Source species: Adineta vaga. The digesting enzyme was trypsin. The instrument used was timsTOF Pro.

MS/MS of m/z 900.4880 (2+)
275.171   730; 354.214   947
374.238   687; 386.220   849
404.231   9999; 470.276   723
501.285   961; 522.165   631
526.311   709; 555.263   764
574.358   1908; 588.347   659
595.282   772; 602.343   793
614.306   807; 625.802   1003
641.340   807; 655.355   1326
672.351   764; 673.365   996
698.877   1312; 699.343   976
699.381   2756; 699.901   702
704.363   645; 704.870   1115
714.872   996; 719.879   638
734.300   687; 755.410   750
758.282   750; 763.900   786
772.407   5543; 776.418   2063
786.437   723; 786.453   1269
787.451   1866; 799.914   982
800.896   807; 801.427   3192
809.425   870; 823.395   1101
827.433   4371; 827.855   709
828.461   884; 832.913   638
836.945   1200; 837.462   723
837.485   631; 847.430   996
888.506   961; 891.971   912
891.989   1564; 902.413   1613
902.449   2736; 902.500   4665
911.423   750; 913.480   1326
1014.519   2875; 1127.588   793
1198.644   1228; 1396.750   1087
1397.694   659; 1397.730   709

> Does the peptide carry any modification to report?
No.

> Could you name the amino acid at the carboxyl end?
The residue is lysine (K).

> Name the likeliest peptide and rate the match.
- AGKFPTAITHSDSLVQK | 99%

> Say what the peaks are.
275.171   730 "y2"; 354.214   947 "?"
374.238   687 "y3"; 386.220   849 "b4-H2O"
404.231   9999 "b4"; 470.276   723 "?"
501.285   961 "b5"; 522.165   631 "?"
526.311   709 "?"; 555.263   764 "?"
574.358   1908 "y5"; 588.347   659 "?"
595.282   772 "?"; 602.343   793 "?"
614.306   807 "?"; 625.802   1003 "?"
641.340   807 "y12-H2O^2"; 655.355   1326 "b7-H2O"
672.351   764 "y6-NH3"; 673.365   996 "b7"
698.877   1312 "y13^2"; 699.343   976 "?"
699.381   2756 "?"; 699.901   702 "?"
704.363   645 "?"; 704.870   1115 "b14-H2O^2"
714.872   996 "?"; 719.879   638 "?"
734.300   687 "?"; 755.410   750 "?"
758.282   750 "?"; 763.900   786 "y14-NH3^2"
772.407   5543 "y14^2"; 776.418   2063 "y7"
786.437   723 "?"; 786.453   1269 "b8"
787.451   1866 "?"; 799.914   982 "?"
800.896   807 "?"; 801.427   3192 "?"
809.425   870 "?"; 823.395   1101 "?"
827.433   4371 "b16^2"; 827.855   709 "?"
828.461   884 "?"; 832.913   638 "?"
836.945   1200 "?"; 837.462   723 "?"
837.485   631 "?"; 847.430   996 "?"
888.506   961 "?"; 891.971   912 "p-NH3^2"
891.989   1564 "?"; 902.413   1613 "?"
902.449   2736 "?"; 902.500   4665 "?"
911.423   750 "?"; 913.480   1326 "y8"
1014.519   2875 "y9"; 1127.588   793 "y10"
1198.644   1228 "y11"; 1396.750   1087 "y13"
1397.694   659 "?"; 1397.730   709 "?"

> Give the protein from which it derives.
Ribosomal protein (EDS130_LOCUS5984, A0A813UB43, Adineta ricciae), residues 132 to 148; the same sequence is also encoded elsewhere (other genes: 3).